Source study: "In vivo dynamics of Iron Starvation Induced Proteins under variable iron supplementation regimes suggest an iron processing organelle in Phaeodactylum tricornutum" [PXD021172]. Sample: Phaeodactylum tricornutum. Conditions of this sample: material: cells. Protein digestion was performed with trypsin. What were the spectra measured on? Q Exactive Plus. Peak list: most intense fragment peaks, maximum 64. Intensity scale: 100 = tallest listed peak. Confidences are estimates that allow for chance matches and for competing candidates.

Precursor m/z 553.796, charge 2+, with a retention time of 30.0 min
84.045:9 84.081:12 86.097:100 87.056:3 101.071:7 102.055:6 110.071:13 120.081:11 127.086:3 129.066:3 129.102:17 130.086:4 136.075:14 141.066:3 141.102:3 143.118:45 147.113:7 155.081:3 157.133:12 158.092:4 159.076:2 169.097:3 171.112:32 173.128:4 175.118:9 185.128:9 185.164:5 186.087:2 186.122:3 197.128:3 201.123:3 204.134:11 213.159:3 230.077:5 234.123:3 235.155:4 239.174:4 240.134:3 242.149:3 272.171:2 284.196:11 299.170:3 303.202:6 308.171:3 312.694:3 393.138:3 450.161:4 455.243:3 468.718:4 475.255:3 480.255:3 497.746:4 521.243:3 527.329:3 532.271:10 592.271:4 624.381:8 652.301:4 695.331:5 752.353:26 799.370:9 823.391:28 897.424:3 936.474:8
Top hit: AVIAGYGD[Carbamidomethyl]VGK 75%
Neutral mass: 1105.577 Da
Interpreted peaks:
86.10 → imm(L/I)
143.12 → a2
171.11 → b2
823.39 → y8
752.35 → y7
129.10 → y1-18
136.08 → imm(Y)
84.08 → imm(K-17)
157.13 → int IA-28
284.20 → b3
204.13 → y2
532.27 → y5
185.13 → int IA
936.47 → y9
101.07 → int AG-28
147.11 → y1
303.20 → y3
695.33 → y6
230.08 → int GD[Carbamidomethyl]
185.16 → int VI-28
130.09 → y1-17
450.16 → int GYGD[Carbamidomethyl]
242.15 → int IAG
393.14 → int YGD[Carbamidomethyl]
186.12 → y2-18
213.16 → int VI
129.07 → int AG